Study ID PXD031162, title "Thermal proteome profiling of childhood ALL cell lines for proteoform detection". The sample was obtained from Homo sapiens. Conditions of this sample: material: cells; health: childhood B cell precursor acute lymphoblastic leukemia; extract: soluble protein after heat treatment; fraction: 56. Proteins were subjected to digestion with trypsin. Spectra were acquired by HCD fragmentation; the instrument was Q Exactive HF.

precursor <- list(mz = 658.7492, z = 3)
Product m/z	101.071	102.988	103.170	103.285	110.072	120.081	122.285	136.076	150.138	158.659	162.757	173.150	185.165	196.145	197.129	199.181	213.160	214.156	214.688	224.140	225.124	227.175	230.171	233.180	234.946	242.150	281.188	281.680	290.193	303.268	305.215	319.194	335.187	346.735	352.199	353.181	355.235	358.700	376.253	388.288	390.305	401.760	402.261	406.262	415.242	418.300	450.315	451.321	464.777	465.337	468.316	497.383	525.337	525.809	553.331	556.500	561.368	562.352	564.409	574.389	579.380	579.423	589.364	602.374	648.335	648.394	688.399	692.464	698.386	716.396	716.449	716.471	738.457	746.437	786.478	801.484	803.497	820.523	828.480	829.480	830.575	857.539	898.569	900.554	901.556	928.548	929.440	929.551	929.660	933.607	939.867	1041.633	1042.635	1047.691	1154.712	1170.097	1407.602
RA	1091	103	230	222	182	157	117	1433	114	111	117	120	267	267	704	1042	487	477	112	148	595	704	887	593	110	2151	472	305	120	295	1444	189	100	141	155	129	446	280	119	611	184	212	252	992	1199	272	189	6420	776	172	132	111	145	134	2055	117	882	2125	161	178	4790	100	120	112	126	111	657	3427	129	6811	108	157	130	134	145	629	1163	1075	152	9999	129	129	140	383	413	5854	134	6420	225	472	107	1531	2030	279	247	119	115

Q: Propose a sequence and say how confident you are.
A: (+304.21)-TFYLVLLQLQK(+304.21)
How sure: 99%

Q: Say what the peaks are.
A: Q immonium (101.071); F immonium (120.081); Y immonium (136.076); internal-LV-CO (185.165); internal-LL-CO (199.181); internal-LV (213.160); internal-LQ-CO (214.156); internal-LL (227.175); internal-LQ (242.150); y2-NH3^2 (281.680); y2^2 (290.193); cleaved tag (305.215); y3^2 (346.735); internal-LLQ (355.235); b1 (406.262); y1 (451.321); internal-LLQL (468.316); a2 (525.337); b2 (553.331); y2-H2O (561.368); y2-NH3 (562.352); y2 (579.380); a3 (688.399); y3 (692.464); b3-H2O (698.386); b3 (716.396); a4 (801.484); y4-NH3 (803.497); y4 (820.523); b4 (829.480); a5 (900.554); a5 isotope (901.556); b5 (928.548); b5 isotope (929.551); y5 (933.607); b6 (1041.633); b7 (1154.712)

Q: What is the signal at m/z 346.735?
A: That's y3^2 at m/z 346.735, in other words the last 3 residues (LQK), charge 2+.

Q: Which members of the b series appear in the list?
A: b1, b2, b3, b4, b5, b6 and b7.

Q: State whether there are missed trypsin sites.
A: None present.

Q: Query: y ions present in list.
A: y1, y2, y3, y4 and y5.